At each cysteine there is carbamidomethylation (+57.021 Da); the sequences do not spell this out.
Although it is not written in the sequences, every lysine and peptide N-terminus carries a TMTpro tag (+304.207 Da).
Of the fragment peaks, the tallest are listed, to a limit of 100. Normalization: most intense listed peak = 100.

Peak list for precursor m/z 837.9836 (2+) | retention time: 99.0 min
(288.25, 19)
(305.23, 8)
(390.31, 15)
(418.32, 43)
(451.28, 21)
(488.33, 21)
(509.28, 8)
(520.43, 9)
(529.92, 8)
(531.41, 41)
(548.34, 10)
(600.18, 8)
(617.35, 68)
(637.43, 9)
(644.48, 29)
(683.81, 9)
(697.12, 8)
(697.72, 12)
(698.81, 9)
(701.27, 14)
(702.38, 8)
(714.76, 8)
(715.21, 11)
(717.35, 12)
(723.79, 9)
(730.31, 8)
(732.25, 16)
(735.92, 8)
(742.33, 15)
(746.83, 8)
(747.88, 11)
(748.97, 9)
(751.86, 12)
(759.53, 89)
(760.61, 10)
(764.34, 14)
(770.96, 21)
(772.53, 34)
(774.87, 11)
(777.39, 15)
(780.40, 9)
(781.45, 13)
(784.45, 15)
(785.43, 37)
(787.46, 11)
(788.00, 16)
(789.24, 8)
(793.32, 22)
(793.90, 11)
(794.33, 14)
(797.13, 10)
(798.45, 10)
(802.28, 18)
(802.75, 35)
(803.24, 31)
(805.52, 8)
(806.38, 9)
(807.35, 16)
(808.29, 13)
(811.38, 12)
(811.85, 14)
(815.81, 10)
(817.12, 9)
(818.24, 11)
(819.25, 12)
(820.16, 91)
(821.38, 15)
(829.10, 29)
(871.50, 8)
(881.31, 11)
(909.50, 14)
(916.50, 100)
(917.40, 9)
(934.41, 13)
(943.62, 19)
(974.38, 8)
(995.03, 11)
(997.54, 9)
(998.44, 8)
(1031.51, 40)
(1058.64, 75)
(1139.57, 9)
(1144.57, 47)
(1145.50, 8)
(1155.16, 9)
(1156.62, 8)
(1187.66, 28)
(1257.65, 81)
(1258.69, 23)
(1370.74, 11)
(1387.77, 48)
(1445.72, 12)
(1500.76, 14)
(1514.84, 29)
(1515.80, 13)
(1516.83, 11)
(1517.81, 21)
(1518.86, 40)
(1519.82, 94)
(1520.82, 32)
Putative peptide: LIIDALDEAEIR
Confidence in the match: high
Close rivals: none
Mods: only the fixed ones; Molecular formula: C68[13C]7H128N16[15N]2O24; Precursor mass error: +0.1 ppm; Backbone bonds with an ion: 8 of 11; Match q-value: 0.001; From protein: Uncharacterized protein (KY5_4213, A0A291QBZ8); Residues: 120-131; Taxon: Streptomyces formicae; Precursor neutral mass: 1673.953 Da; Order not fixed by the main ion series: A5-L6, A9-E10, I11-R12
Peak identities: 916.50 -> y8 | 759.53 -> b4 | 1257.65 -> y11 | 1058.64 -> b7 | 617.35 -> y5 | 1387.77 -> b10 | 1144.57 -> y10 | 418.32 -> b1 | 531.41 -> b2 | 1031.51 -> y9 | 829.10 -> precursor-H2O 2+ | 644.48 -> b3 | 1187.66 -> b8 | 488.33 -> y4 | 943.62 -> b6 | 288.25 -> y2 | 732.25 -> y6 | 390.31 -> a1 | 760.61 -> b4 13C | 917.40 -> y8 13C | 1145.50 -> y10 13C | 600.18 -> y5-NH3

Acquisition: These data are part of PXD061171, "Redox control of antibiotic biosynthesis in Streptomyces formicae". The sample was obtained from Streptomyces formicae. The sample: material: whole-cell biomass; medium: SFM agar; time: 5 days growth. Proteins were subjected to digestion with trypsin. Fragmentation: CID; instrument: Orbitrap Eclipse. Fragments were measured at unit resolution, so match them within 0.5 m/z.